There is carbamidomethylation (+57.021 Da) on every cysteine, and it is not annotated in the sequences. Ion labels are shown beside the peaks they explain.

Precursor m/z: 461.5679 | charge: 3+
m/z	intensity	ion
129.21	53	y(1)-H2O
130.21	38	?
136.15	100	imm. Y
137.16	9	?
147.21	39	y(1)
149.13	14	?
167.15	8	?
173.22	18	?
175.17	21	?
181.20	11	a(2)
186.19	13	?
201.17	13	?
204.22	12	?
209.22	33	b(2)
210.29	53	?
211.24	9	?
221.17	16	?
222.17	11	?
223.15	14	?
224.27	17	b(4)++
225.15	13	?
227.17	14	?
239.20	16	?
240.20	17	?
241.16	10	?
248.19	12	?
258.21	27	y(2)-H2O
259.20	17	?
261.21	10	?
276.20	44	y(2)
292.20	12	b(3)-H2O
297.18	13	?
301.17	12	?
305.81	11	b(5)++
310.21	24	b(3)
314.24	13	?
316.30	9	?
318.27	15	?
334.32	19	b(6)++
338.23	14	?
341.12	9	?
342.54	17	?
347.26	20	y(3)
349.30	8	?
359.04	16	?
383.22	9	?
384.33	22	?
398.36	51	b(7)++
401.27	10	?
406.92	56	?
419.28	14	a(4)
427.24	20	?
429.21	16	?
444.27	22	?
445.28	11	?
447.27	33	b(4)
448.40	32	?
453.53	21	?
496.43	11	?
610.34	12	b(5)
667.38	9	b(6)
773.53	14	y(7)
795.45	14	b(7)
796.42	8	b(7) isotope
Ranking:
* HATHYGQQLAEK	confident
Modified residues: none
Precursor mass error: +5.8 ppm
Explained intensity: 44%
Backbone bonds with an ion: 9 of 11
Protein match: Phosphoenolpyruvate carboxykinase (ATP), glycosomal (P13735)
Observed mass: 1381.682 Da
Order not shown by the fragments: H1-A2, Q8-L9

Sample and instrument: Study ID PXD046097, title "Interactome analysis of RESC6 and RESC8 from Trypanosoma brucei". Derived from Trypanosoma brucei. Biotin labelling (100 µM, 20 min), mitochondrial isolation, streptavidin bead pulldown, SDS-aided on-bead precipitation and trypsin digestion; nano-LC on a 65 cm CSH C18 column, Orbitrap Fusion Lumos, DDA with HCD and ion trap MS2. The sample: strain: procyclic form 29-13; material: mitochondrial extract; extract: streptavidin pulldown of biotinylated proteins; genotype: RESC8-TurboID, RESC14 RNAi. Proteolysis: trypsin. The peptide ions were fragmented by HCD; the mass spectrometer was Orbitrap Fusion Lumos. Fragment m/z values are accurate only to about 0.5.